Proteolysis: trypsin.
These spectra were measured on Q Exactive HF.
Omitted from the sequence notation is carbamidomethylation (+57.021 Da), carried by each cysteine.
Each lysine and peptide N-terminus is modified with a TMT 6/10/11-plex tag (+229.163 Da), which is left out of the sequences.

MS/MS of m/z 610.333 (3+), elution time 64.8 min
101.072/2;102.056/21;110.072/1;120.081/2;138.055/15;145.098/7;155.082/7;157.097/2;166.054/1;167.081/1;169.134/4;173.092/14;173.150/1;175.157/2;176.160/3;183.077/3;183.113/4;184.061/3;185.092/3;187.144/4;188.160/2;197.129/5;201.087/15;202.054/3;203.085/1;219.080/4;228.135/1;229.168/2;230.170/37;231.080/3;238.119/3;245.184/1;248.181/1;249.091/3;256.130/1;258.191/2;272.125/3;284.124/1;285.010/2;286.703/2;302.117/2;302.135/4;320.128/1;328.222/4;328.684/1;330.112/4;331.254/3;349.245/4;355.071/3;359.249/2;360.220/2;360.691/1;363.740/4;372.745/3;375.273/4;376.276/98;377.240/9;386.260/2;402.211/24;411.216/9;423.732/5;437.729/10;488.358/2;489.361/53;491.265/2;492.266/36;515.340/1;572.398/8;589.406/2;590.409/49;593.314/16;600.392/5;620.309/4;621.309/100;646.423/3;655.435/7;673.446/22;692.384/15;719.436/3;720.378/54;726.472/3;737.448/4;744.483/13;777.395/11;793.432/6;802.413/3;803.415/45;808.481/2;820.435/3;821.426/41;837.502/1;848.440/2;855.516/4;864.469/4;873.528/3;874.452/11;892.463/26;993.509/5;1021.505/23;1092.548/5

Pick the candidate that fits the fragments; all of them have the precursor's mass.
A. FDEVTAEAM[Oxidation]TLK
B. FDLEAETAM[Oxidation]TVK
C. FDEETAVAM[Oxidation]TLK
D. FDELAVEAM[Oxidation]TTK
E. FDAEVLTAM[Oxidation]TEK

A, which is FDEVTAEAM[Oxidation]TLK.

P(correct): 99%
Assigned peaks:
- y1, 376.276
- y2, 489.361
- y2++, 245.184
- y3, 590.409
- y4, 737.448
- y5, 808.481
- b1, 377.240
- b2, 492.266
- b3, 621.309
- b4, 720.378
- b5, 821.426
- b6, 892.463
- b7, 1021.505
- b8, 1092.548
- y1-NH3, 359.249
- y3-H2O, 572.398
- y3-H2O++, 286.703
- y4-CH4SO, 673.446
- y4-H2O, 719.436
- y4-H2O++, 360.220
- y5-CH4SO, 744.483
- y6-CH4SO, 873.528
- b5-H2O, 803.415
- b6-H2O, 874.452
- a1, 349.245
- a3, 593.314
- a4, 692.384
- a5, 793.432
- a6, 864.469
- a7, 993.509
- int(TA-CO), 145.098
- int(TA-H2O), 155.082
- int(TA), 173.092
- int(AE-H2O), 183.077
- int(AE), 201.087
- int(AM[Oxidation]), 219.080
- int(M[Oxidation]T-H2O), 231.080
- int(M[Oxidation]T), 249.091
- int(AEA), 272.125
- int(TAE-H2O), 284.124
- int(AM[Oxidation]T-H2O), 302.117
- int(TAE), 302.135
- int(AM[Oxidation]T), 320.128
- E immonium, 102.056
- F immonium, 120.081
- cleaved tag, 230.170